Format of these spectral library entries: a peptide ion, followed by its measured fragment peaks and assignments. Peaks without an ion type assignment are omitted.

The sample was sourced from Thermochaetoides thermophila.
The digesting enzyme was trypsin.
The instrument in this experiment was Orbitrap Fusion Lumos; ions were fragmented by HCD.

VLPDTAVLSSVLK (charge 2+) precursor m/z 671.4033
[1129.645:100] y_11
[565.326:87] y_11++
[185.164:76] a_2
[213.087:53] internal PD
[917.565:52] y_9
[1032.592:49] y_10
[745.480:46] y_7
[646.413:46] y_6
[556.321:36] y_11-H2O++
[533.329:32] y_5
[314.134:29] internal PDT
[213.159:28] b_2
[816.521:26] y_8
[385.172:25] internal PDTA
[185.092:24] internal PD-CO
[484.242:22] internal PDTAV
[260.198:13] y_2
Posterior probability: 99%

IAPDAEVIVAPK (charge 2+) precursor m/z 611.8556
[519.795:100] y_10++
[244.165:25] y_2
[826.503:22] y_8
[1038.585:19] y_10
[315.201:17] y_3
[213.087:15] internal PD
[941.531:14] y_9
[284.124:12] internal APD
[185.091:11] internal PD-CO
[527.355:9] y_5
[185.128:9] b_2
[555.311:8] y_11++
[510.792:6] y_10-H2O++
Posterior probability: 99%

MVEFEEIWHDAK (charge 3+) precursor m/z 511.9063
[751.384:100] y_6-H2O
[203.121:73] a_2
[376.196:38] y_6-H2O++
[231.114:21] b_2
[470.234:21] y_4
[201.123:20] y_2-NH3
[898.441:19] y_7
[656.315:19] y_5
[1027.487:16] y_8
[218.150:16] y_2
[643.299:12] y_10-H2O++
Posterior probability: 99%

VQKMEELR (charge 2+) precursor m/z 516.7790
[805.422:100] y_6
[677.328:55] y_5
[228.134:30] b_2
[458.733:29] y_7-NH3++
[458.239:24] y_7-H2O++
[403.215:23] y_6++
[546.288:17] y_4
[288.203:16] y_2
[211.108:15] b_2-NH3
[467.244:8] y_7++
[933.480:6] y_7
[417.245:6] y_3
[394.702:5] y_6-NH3++
[916.454:5] y_7-NH3
[508.267:3] parent-NH3++
[487.269:3] b_4
[200.139:3] a_2
[788.396:3] y_6-NH3
[257.161:2] internal QK
[745.354:1] b_6
[356.229:1] b_3
[339.202:1] b_3-NH3
[507.773:1] parent-H2O++
[787.408:1] y_6-H2O
Posterior probability: 99%